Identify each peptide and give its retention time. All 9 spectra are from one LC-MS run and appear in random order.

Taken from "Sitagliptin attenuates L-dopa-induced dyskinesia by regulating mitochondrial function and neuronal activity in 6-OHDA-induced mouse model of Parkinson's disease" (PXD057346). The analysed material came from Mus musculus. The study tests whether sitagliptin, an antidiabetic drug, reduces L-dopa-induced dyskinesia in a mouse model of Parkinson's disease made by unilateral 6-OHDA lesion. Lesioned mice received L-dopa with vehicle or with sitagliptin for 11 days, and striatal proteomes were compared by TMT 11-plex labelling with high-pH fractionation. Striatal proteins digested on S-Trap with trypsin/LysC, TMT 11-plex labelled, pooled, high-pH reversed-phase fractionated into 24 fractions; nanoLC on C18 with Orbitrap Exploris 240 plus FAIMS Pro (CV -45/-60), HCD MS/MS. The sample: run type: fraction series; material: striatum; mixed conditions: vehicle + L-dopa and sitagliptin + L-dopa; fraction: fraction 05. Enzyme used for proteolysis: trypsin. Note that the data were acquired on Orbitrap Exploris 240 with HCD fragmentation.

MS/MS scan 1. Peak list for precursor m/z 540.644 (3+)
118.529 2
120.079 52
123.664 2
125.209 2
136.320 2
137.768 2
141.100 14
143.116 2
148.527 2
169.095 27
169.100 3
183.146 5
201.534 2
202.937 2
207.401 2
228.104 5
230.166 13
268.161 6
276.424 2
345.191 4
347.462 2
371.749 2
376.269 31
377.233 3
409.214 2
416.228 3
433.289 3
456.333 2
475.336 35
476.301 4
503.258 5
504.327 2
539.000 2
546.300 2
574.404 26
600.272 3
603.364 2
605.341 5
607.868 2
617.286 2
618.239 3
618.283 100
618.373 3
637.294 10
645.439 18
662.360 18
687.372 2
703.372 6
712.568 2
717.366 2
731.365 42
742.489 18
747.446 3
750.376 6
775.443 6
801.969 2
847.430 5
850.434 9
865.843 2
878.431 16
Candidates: {"[TMT6plex]-N[Deamidated]ASDLFPAVVK[TMT6plex]": 0.99}
Assigned peaks: 120.079: imm(F), 141.100: int. PA-28, 169.095: int. PA, 230.166: cleaved tag, 268.161: int. PAV, 345.191: b(1), 371.749: y(5)^2, 376.269: y(1), 416.228: b(2), 475.336: y(2), 503.258: b(3), 574.404: y(3), 600.272: b(4)-18, 618.283: b(4), 645.439: y(4), 703.372: a(5), 731.365: b(5), 742.489: y(5), 850.434: a(6), 878.431: b(6)
Recorded at 85.0 min

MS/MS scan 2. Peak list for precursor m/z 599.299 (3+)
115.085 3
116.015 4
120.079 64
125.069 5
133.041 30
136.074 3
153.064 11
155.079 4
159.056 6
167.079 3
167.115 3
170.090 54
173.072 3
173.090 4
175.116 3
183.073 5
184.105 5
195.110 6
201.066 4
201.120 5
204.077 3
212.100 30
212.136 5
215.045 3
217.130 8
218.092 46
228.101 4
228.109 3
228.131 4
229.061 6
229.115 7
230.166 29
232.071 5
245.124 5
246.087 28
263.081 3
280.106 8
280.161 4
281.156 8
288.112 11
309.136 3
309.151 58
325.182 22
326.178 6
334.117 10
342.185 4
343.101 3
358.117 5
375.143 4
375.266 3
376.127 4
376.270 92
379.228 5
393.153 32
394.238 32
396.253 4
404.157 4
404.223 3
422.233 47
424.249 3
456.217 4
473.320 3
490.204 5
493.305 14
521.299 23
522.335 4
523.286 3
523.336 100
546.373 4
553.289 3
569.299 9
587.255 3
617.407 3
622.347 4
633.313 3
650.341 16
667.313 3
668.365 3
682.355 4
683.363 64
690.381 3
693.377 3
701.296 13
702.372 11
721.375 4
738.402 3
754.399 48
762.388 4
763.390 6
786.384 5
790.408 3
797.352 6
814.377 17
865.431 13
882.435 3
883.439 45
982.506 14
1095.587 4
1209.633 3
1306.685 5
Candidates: {"NMFPPNLVEAC[Carbamidomethyl]FK[TMT6plex]": 0.99}
Assigned peaks: 120.079: imm(F), 133.041: imm(C(cam)), 167.115: int. PP-28, 184.105: int. PN-28, 195.110: int. PP, 201.120: int. VE-28, 204.077: int. AC[Carbamidomethyl]-28, 212.100: int. PN, 217.130: int. FP-28, 218.092: a(2), 228.131: int. NL, 229.061: b(2)-17, 229.115: int. VE, 230.166: cleaved tag, 232.071: int. AC[Carbamidomethyl], 245.124: int. FP, 246.087: b(2), 309.151: int. PPN, 325.182: int. PNL, 342.185: y(3)^2, 375.143: b(3)-18, 376.127: b(3)-17, 376.270: y(1), 393.153: b(3), 422.233: int. PPNL, 424.249: int. PNLV, 456.217: int. FPPN, 490.204: b(4), 521.299: int. PPNLV, 523.336: y(2), 553.289: int. PNLVE, 587.255: b(5), 650.341: int. PPNLVE, 683.363: y(3), 701.296: b(6), 702.372: y(10)^2, 754.399: y(4), 786.384: a(7), 797.352: b(7)-17, 814.377: b(7), 865.431: y(5)-18, 883.439: y(5), 982.506: y(6), 1095.587: y(7), 1209.633: y(8), 1306.685: y(9)
Recorded at 87.8 min

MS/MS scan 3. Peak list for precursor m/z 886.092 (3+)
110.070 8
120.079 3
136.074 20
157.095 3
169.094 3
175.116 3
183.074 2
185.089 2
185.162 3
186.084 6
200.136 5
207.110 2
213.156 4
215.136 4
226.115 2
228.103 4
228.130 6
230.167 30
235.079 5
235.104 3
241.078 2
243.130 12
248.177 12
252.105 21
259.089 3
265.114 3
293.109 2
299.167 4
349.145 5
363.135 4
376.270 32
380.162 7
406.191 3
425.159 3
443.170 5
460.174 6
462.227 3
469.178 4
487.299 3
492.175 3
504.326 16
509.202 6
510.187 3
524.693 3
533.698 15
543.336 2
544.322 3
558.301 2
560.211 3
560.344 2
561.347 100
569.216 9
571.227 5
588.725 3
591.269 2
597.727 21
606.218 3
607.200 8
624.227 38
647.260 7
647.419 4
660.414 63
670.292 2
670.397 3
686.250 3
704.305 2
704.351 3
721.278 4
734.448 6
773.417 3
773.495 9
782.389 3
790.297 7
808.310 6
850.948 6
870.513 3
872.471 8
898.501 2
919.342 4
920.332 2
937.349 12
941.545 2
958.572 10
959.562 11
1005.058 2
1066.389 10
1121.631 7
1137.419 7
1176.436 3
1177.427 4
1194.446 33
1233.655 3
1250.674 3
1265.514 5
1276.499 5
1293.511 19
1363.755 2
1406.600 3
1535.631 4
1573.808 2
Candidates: {"NHQEDPSEEAGVLEYANLVGQK[TMT6plex]": 0.99}
Assigned peaks: 110.070: imm(H), 136.074: imm(Y), 157.095: int. GV, 185.089: int. PS, 185.162: int. VL-28, 186.084: int. AN, 200.136: int. NL-28, 207.110: int. YA-28, 213.156: int. VL, 215.136: int. LE-28, 228.130: int. NL, 230.167: cleaved tag, 235.079: b(2)-17, 235.104: int. YA, 241.078: int. EE-18, 243.130: int. LE, 252.105: b(2), 259.089: int. EE, 265.114: int. EY-28, 293.109: int. EY, 299.167: int. ANL, 349.145: int. YAN, 363.135: b(3)-17, 376.270: y(1), 380.162: b(3), 406.191: int. LEY, 443.170: int. PSEE, 460.174: b(8)-18^2, 462.227: int. YANL, 469.178: b(8)^2, 487.299: y(2)-17, 492.175: b(4)-17, 504.326: y(2), 509.202: b(4), 510.187: int. HQED, 524.693: b(9)-18^2, 533.698: b(9)^2, 543.336: y(3)-18, 544.322: y(3)-17, 560.211: b(10)-18^2, 561.347: y(3), 569.216: b(10)^2, 571.227: int. PSEEAG, 588.725: b(11)-18^2, 597.727: b(11)^2, 606.218: b(5)-18, 607.200: b(5)-17, 624.227: b(5), 647.260: b(12)^2, 660.414: y(4), 721.278: b(6), 773.495: y(5), 790.297: b(7)-18, 808.310: b(7), 870.513: y(6)-17, 919.342: b(8)-18, 937.349: b(8), 941.545: y(7)-17, 958.572: y(7), 1066.389: b(9), 1121.631: y(8), 1137.419: b(10), 1176.436: b(11)-18, 1177.427: b(11)-17, 1194.446: b(11), 1233.655: y(9)-17, 1250.674: y(9), 1265.514: a(12), 1293.511: b(12), 1363.755: y(10), 1406.600: b(13), 1535.631: b(14)
Recorded at 73.7 min

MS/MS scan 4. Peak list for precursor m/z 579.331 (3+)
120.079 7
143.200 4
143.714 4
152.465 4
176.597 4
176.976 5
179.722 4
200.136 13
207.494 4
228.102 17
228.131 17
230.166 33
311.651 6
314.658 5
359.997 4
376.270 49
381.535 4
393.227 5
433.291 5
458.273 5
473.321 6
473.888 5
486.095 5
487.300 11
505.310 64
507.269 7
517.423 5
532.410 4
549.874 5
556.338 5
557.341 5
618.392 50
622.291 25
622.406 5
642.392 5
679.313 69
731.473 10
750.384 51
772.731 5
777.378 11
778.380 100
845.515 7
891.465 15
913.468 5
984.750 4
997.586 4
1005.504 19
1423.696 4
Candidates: {"[TMT6plex]-YNDGVINLLEK[TMT6plex]": 0.99}
Assigned peaks: 200.136: int. IN-28, 228.131: int. IN, 230.166: cleaved tag, 376.270: y(1), 393.227: b(1), 487.300: y(2)-18, 505.310: y(2), 507.269: b(2), 618.392: y(3), 622.291: b(3), 679.313: b(4), 731.473: y(4), 750.384: a(5), 778.380: b(5), 845.515: y(5), 891.465: b(6), 1005.504: b(7)
Recorded at 86.1 min

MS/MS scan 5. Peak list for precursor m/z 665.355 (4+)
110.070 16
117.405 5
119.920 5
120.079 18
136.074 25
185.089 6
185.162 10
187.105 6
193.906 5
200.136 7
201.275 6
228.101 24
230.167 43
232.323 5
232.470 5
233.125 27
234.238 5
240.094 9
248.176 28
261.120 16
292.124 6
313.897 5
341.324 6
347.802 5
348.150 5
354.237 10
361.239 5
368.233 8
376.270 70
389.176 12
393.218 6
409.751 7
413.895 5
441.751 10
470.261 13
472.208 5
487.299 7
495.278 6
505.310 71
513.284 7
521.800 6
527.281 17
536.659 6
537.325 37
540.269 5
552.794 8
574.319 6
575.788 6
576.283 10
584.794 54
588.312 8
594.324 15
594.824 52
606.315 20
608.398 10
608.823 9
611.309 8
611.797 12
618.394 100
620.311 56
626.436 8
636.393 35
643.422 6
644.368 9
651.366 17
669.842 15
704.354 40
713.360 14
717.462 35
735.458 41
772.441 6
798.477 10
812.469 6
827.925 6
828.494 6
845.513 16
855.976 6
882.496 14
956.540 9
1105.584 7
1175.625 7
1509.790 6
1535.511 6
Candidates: {"[TMT6plex]-LGHVVM[Oxidation]GNN[Deamidated]AVSPYQQVIEK[TMT6plex]": 0.95}
Assigned peaks: 110.070: imm(H), 136.074: imm(Y), 185.089: int. SP, 187.105: int. VS, 230.167: cleaved tag, 233.125: int. PY-28, 261.120: int. PY, 292.124: int. YQ, 348.150: int. SPY, 368.233: b(5)^2, 376.270: y(1), 389.176: int. PYQ, 393.218: int. GHVV, 441.751: b(6)^2, 470.261: b(7)^2, 487.299: y(2)-18, 505.310: y(2), 527.281: b(8)^2, 537.325: b(3), 575.788: b(9)-18^2, 576.283: b(9)-17^2, 584.794: b(9)^2, 608.398: a(4), 611.309: b(10)-18^2, 611.797: b(10)-17^2, 618.394: y(3), 620.311: b(10)^2, 636.393: b(4), 669.842: b(11)^2, 704.354: b(12)-18^2, 713.360: b(12)^2, 717.462: y(4), 735.458: b(5), 828.494: y(5)-17, 845.513: y(5), 882.496: b(6), 956.540: y(6)-17, 1175.625: b(10)-64
Recorded at 67.9 min

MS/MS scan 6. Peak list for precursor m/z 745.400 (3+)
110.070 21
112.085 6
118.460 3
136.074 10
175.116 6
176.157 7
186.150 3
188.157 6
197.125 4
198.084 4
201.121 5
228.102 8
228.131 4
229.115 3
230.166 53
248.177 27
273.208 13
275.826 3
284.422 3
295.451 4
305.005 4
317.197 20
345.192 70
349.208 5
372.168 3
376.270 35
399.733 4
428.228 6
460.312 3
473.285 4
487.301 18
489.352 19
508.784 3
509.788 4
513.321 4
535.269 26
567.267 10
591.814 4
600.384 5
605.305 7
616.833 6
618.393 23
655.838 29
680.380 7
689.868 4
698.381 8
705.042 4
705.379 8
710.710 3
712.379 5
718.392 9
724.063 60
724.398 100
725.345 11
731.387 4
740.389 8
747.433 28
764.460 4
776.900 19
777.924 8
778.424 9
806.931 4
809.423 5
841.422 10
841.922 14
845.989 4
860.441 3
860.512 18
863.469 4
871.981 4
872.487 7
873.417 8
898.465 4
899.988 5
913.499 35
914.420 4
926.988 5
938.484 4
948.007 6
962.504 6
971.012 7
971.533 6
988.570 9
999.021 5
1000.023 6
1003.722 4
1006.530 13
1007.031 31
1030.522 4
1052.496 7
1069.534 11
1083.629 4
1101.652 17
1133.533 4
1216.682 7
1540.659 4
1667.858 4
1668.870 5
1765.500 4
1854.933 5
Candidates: {"[TMT6plex]-N[Deamidated]M[Oxidation]IREQDLQLEELK[TMT6plex]": 0.99}
Assigned peaks: 112.085: imm(R-17), 230.166: cleaved tag, 317.197: a(1), 345.192: b(1), 372.168: int. LEE, 376.270: y(1), 428.228: b(2)-64, 489.352: y(2), 567.267: b(7)^2, 600.384: y(3)-18, 605.305: b(3), 618.393: y(3), 724.063: p-64^3, 724.398: p-64^3 M+1, 747.433: y(4), 806.931: y(11)-17^2, 860.512: y(5), 863.469: y(12)-17^2, 871.981: y(12)^2, 872.487: y(12)^2 M+1, 873.417: b(12)^2, 988.570: y(6), 1069.534: b(7)-64, 1101.652: y(7), 1133.533: b(7), 1216.682: y(8)
Recorded at 65.9 min

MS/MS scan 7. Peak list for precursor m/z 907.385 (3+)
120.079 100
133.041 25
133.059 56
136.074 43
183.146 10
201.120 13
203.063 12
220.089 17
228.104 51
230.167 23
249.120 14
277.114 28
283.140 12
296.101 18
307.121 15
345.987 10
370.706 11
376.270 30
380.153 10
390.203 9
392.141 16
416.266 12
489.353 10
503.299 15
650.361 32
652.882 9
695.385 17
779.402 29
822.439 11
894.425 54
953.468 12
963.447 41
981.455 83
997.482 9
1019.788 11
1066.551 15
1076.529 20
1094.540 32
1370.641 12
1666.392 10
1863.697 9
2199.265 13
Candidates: {"[TMT6plex]-SVSFEDSLFEEC[Carbamidomethyl]YFEDVTSSN": 0.99}
Assigned peaks: 120.079: imm(F), 133.041: imm(C(cam)), 133.059: y(1), 136.074: imm(Y), 201.120: int. SL, 203.063: y(2)-17, 220.089: y(2), 230.167: cleaved tag, 249.120: int. FE-28, 277.114: int. FE, 307.121: y(3), 392.141: int. FED, 416.266: b(2), 503.299: b(3), 650.361: b(4), 779.402: b(5), 894.425: b(6), 953.468: a(7), 963.447: b(7)-18, 981.455: b(7), 1066.551: a(8), 1076.529: b(8)-18, 1094.540: b(8), 1370.641: b(10)
Recorded at 119.9 min

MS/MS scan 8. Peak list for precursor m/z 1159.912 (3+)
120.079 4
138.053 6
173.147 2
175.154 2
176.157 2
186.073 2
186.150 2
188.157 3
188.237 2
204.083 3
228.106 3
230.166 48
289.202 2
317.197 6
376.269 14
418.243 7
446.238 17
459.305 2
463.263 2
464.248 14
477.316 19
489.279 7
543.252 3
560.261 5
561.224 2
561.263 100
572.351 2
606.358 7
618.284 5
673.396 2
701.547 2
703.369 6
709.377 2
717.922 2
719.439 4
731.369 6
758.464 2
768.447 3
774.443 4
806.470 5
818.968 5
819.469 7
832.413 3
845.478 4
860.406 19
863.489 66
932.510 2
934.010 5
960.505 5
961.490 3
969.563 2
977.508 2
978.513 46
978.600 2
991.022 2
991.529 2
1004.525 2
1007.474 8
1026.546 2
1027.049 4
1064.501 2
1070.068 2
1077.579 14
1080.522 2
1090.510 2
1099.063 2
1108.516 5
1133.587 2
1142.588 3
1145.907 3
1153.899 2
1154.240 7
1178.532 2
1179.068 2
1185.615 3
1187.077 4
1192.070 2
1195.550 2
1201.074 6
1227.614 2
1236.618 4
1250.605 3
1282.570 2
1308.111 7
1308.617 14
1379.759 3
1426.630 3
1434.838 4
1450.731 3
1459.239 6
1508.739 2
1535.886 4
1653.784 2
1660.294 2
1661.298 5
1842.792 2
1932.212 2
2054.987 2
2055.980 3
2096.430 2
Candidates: {"[TMT6plex]-SEN[Deamidated]GLEFTSSGSANTETTK[TMT6plex]VN[Deamidated]GSLETK[TMT6plex]": 0.99}
Assigned peaks: 120.079: imm(F), 230.166: cleaved tag, 289.202: a(1), 317.197: b(1), 376.269: y(1), 418.243: a(2), 446.238: b(2), 459.305: y(2)-18, 477.316: y(2), 543.252: b(3)-18, 561.263: b(3), 572.351: int. K[TMT6plex]VN[Deamidated], 606.358: y(3), 618.284: b(4), 673.396: int. TK[TMT6plex]VN[Deamidated], 703.369: a(5), 717.922: y(9)^2, 719.439: y(4), 731.369: b(5), 768.447: y(10)^2, 806.470: y(5), 818.968: y(11)^2, 819.469: y(11)^2 M+1, 832.413: a(6), 845.478: y(6)-18, 860.406: b(6), 863.489: y(6), 934.010: y(13)^2, 960.505: y(7)-18, 961.490: y(7)-17, 978.513: y(7), 991.022: y(14)^2, 991.529: y(14)^2 M+1, 1007.474: b(7), 1026.546: y(15)^2, 1027.049: y(15)^2 M+1, 1070.068: y(16)^2, 1077.579: y(8), 1080.522: a(8), 1090.510: b(8)-18, 1108.516: b(8), 1133.587: y(18)-17^2, 1153.899: p-18^3, 1154.240: p-17^3, 1178.532: b(9)-17, 1185.615: y(19)^2, 1192.070: b(19)-18^2, 1195.550: b(9), 1201.074: b(19)^2, 1227.614: y(20)-17^2, 1250.605: b(20)^2, 1282.570: b(10), 1308.111: b(21)^2, 1308.617: b(21)^2 M+1, 1426.630: b(12), 1434.838: y(9), 1450.731: y(24)-17^2, 1459.239: y(24)^2, 1535.886: y(10)
Recorded at 66.1 min

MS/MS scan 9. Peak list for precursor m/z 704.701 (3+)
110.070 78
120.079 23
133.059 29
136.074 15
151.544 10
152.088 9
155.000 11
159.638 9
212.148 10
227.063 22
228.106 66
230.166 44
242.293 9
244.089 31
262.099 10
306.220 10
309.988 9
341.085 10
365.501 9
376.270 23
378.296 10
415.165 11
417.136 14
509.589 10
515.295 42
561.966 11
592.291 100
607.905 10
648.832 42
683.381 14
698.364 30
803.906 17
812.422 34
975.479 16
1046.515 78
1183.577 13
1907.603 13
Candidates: {"[TMT6plex]-LGDPAEYAHLVQTIIEN": 0.99}
Assigned peaks: 110.070: imm(H), 133.059: y(1), 136.074: imm(Y), 230.166: cleaved tag, 244.089: y(2)-18, 262.099: y(2), 515.295: b(3), 592.291: b(9)^2, 648.832: b(10)^2, 683.381: b(5), 698.364: b(11)^2, 803.906: b(13)-18^2, 812.422: b(6), 975.479: b(7), 1046.515: b(8), 1183.577: b(9)
Recorded at 117.1 min